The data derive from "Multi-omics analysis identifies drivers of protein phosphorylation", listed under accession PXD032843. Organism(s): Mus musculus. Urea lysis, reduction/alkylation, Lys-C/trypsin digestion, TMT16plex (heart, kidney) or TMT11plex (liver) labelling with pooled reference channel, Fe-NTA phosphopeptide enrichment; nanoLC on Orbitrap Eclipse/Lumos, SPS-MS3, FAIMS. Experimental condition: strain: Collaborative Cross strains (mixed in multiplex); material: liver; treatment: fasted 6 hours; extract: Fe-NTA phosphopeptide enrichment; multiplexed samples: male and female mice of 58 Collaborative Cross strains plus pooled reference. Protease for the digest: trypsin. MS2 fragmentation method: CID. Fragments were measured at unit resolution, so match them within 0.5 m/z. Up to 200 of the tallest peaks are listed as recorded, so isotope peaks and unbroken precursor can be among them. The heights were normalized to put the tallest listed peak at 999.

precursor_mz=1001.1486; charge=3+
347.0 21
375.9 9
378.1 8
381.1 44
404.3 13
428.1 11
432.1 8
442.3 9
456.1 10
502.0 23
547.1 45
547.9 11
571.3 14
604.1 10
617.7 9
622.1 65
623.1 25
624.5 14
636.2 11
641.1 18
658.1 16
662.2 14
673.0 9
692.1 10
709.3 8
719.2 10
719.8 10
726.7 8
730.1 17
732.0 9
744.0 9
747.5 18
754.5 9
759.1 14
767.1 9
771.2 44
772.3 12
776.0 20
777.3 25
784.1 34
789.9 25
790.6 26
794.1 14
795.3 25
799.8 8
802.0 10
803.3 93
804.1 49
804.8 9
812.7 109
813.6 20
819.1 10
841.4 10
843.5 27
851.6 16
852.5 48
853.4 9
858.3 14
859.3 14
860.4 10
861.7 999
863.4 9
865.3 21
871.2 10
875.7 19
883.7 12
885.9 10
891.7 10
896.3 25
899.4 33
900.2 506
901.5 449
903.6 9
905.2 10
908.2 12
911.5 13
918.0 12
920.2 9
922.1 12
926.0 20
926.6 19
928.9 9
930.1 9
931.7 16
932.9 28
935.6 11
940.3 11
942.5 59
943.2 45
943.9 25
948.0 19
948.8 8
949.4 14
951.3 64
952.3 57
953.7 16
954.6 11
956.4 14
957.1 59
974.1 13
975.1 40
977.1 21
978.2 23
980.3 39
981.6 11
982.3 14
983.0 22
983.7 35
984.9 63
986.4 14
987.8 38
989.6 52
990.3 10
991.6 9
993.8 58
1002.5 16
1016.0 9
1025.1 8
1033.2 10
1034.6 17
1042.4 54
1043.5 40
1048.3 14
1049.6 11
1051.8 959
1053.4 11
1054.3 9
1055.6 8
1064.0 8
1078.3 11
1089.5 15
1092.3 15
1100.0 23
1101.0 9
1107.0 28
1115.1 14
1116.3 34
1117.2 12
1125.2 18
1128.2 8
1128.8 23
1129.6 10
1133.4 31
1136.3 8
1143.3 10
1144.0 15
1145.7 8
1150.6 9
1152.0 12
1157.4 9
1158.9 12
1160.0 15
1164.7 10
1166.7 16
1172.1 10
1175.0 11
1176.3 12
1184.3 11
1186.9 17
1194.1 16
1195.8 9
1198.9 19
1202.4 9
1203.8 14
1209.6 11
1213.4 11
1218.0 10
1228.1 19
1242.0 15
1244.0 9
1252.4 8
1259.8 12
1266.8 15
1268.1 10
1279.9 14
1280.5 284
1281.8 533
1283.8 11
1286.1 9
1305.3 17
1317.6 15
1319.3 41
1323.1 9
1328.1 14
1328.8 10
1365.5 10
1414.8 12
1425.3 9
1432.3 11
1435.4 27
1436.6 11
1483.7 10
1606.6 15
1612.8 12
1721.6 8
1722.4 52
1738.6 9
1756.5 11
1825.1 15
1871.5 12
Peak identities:
* 347.0 = y3 +DGR
* 547.1 = y5 +TV
* 784.1 = y14++
* 812.7 = y15++ +G
* 861.7 = y16++ +P
* 926.0 = y17++ +E
* 1051.8 = y20++ +PPG
* 771.2 = b5
* 1280.5 = b10
* 943.9 = b16++
* 993.8 = y19-H2O++
* 1042.4 = y20-H2O++
* 1107.0 = y21-H2O++
* 1133.4 = b9-H2O
* 951.3 = b17-H3PO4++
* 900.2 = b15++ or b6
* 772.3 = b5 M+1
Peptide call: (tmt)-LLDSLEPPGEPGPS(ph)TSIPENDTVDGR (45%); (tmt)-LLDSLEPPGEPGPSTS(ph)IPENDTVDGR (30%); (tmt)-LLDSLEPPGEPGPST(ph)SIPENDTVDGR (25%)
Taxon: Mus musculus | Neutral mass: 3000.424 Da